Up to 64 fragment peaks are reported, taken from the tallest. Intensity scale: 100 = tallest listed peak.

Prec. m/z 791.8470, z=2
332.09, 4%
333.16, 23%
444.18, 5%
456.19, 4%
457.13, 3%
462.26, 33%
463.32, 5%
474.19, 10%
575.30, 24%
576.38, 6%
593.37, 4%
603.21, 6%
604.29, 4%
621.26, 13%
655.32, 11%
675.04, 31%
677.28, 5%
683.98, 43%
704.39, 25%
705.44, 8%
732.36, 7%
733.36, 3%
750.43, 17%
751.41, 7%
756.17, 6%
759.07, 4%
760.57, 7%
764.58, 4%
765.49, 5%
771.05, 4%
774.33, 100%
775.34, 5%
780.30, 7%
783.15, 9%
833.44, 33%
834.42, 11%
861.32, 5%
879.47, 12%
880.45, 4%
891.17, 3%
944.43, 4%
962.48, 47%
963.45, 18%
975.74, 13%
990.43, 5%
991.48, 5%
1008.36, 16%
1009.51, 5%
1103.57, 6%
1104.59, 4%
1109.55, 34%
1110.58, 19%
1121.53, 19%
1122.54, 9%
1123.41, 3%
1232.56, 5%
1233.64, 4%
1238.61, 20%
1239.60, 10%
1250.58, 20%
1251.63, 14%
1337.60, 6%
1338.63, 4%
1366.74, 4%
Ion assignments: y3 333.16; y4-H2O 444.18; b4-H2O 456.19; y4 462.26; y4 13C 463.32; b4 474.19; y5 575.30; y5 13C 576.38; a5 593.37; b5-H2O 603.21; b5 621.26; y11-H2O(2+) 675.04; y11(2+) 683.98; y6 704.39; y6 13C 705.44; b6-H2O 732.36; b6 750.43; b6 13C 751.41; precursor-H2O(2+) 783.15; y7 833.44; y7 13C 834.42; b7-H2O 861.32; b7 879.47; b7 13C 880.45; y8-H2O 944.43; y8 962.48; y8 13C 963.45; b8-H2O 990.43; b8 1008.36; b8 13C 1009.51; b9-H2O 1103.57; y9 1109.55; y9 13C 1110.58; b9 1121.53; b9 13C 1122.54; b10-H2O 1232.56; y10 1238.61; y10 13C 1239.60; b10 1250.58; b10 13C 1251.63; b11 1337.60; b11 13C 1338.63; y11 1366.74
Best match: SEQEFQ(+0.98)EQ(+0.98)LESAR 0.99
Mods: deamidation on Q6 and deamidation on Q8
Molecular formula: C65H99N17O29
Explained intensity: 75%
Protein: Methylcrotonoyl-CoA carboxylase subunit alpha, mitochondrial (MCCC1, Q96RQ3)
Protein's organism: Homo sapiens
Precursor neutral mass: 1581.679 Da
Residues whose order the peaks leave open: S1-E2, A12-R13

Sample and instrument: Sample species: Homo sapiens. Digestion of the proteins employed trypsin. The fragment scans are low resolution (about ±0.5 m/z).